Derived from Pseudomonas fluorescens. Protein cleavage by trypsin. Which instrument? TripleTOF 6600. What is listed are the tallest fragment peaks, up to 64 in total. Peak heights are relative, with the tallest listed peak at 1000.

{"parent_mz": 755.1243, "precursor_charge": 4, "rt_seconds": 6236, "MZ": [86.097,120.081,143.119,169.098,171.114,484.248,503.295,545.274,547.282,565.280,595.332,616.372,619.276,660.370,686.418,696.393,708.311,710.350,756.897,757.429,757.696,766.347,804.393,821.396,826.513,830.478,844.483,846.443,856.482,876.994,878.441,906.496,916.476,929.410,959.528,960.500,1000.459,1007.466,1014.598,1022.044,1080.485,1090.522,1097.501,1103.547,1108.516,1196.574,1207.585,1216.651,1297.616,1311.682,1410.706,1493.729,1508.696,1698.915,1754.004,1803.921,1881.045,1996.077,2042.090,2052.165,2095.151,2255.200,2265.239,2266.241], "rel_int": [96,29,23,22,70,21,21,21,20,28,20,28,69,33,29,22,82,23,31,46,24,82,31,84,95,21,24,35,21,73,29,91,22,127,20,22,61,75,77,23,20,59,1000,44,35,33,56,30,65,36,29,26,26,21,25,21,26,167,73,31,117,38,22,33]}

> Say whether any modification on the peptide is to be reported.
No, there is none to report.

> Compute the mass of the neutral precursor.
First m/z − 1.00728, then × 4: 3016.468 Da.

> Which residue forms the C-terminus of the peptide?
Arginine, R.

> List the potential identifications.
KTAEDYLGETVTEAVITVPAYFNDSQR (0.99)

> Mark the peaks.
86.097 → immonium L/I
120.081 → immonium F
143.119 → int. LG-CO
169.098 → int. PA
171.114 → int. LG
619.276 → y5
708.311 → b6
766.347 → y6
804.393 → b15++
821.396 → b7
878.441 → b8
929.410 → y7
1000.459 → y8
1007.466 → b9
1080.485 → y9-NH3
1090.522 → b10-H2O
1097.501 → y9
1108.516 → b10
1196.574 → y10
1207.585 → b11
1297.616 → y11
1410.706 → y12
1508.696 → b14
1803.921 → b17-H2O

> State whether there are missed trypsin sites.
The sequence shows 1: after K1.

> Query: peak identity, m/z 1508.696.
m/z 1508.696 is assigned as b14, that is, the first 14 residues (KTAEDYLGETVTEA), charge 1+.